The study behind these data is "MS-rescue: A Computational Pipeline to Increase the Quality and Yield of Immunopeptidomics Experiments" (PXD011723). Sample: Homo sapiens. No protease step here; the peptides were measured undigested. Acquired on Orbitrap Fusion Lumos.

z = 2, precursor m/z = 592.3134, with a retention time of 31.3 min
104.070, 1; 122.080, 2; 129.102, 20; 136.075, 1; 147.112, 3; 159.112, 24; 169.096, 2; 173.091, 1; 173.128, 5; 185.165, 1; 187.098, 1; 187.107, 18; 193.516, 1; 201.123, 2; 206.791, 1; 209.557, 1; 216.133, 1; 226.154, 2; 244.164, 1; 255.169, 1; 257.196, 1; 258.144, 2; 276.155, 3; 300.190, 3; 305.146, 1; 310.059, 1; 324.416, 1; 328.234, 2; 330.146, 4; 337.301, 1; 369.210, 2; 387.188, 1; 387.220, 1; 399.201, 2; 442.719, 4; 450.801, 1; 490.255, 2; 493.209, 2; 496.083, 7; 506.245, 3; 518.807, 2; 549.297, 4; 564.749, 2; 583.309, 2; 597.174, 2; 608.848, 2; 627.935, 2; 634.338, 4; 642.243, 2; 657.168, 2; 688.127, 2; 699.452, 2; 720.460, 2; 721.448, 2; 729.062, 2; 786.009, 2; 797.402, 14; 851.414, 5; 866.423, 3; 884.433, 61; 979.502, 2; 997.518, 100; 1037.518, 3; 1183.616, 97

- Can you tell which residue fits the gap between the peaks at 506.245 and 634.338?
  The spacing of 128.093 matches lysine (K), whose residue mass is 128.095.

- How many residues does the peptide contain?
  10 amino acid residues.

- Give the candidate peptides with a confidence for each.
  SVISYKTEEK [99%]

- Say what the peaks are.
  147.11 = y1 | 276.16 = y2 | 506.25 = y4 | 634.34 = y5 | 797.40 = y6 | 399.20 = y6++ | 884.43 = y7 | 442.72 = y7++ | 997.52 = y8 | 187.11 = b2 | 300.19 = b3 | 387.22 = b4 | 1037.52 = b9 | 129.10 = y1-H2O | 258.14 = y2-H2O | 387.19 = y3-H2O | 866.42 = y7-H2O | 979.50 = y8-H2O | 490.26 = y8-H2O++ | 169.10 = b2-H2O | 369.21 = b4-H2O | 159.11 = a2 | 583.31 = parent-H2O++ | 1183.62 = parent | 173.13 = int(IS-CO) | 201.12 = int(IS) | 136.08 = imm Y